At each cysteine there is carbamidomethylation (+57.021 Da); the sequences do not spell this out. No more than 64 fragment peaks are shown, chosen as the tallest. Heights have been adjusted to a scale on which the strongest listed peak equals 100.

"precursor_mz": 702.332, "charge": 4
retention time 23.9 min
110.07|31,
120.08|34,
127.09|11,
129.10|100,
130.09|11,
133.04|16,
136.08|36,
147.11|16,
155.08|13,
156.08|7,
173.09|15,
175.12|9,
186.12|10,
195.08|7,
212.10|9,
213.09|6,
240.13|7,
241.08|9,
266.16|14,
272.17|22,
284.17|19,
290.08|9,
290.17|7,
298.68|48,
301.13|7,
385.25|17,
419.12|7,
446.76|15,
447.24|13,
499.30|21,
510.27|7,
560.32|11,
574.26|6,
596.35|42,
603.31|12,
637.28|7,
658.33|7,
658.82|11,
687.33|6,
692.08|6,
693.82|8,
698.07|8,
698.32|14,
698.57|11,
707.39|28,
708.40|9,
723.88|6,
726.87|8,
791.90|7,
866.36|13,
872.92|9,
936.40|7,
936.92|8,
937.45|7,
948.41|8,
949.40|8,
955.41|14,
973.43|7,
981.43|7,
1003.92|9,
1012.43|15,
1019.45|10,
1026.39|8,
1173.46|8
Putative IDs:
1. [Carbamyl]-KGVCEETSGAYEKTDTDGKFLYHK (85%)
PTMs: carbamylation on the N-terminus
Share of listed intensity explained: 46%
Bond coverage: 8 of 23
Source protein: Protein AMBP (AMBP, P02760)
Location: 88-111
Species: Homo sapiens
Precursor neutral mass: 2805.299 Da
Residues whose order the peaks leave open: K1-A10, Y11-E12, K13-D17, G18-K19
Fragment assignments: 110.07 (immonium H); 120.08 (immonium F); 129.10 (y1-H2O); 130.09 (y1-NH3); 133.04 (immonium C(cam)); 136.08 (immonium Y); 147.11 (y1); 212.10 (b2-NH3); 266.16 (y2-H2O); 284.17 (y2); 419.12 (int. CEE); 446.76 (y7 2+); 447.24 (y3); 560.32 (y4); 698.07 (p-NH3 4+); 698.32 (p-NH3 4+ M+1); 698.57 (p-NH3 4+ M+2); 707.39 (y5); 726.87 (y12 2+); 872.92 (y14 2+); 949.40 (b17-NH3 2+)

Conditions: Origin (species): Homo sapiens. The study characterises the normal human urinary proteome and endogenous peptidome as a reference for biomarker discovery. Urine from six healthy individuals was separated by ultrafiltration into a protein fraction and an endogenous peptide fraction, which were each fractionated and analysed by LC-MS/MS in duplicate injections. The sample: material: urine; clinical group: healthy; extract: protein fraction (ultrafiltration retentate, digested); fraction: fraction 7-9; method: LC-MS/MS, Q Exactive. Ion dissociation was performed by HCD.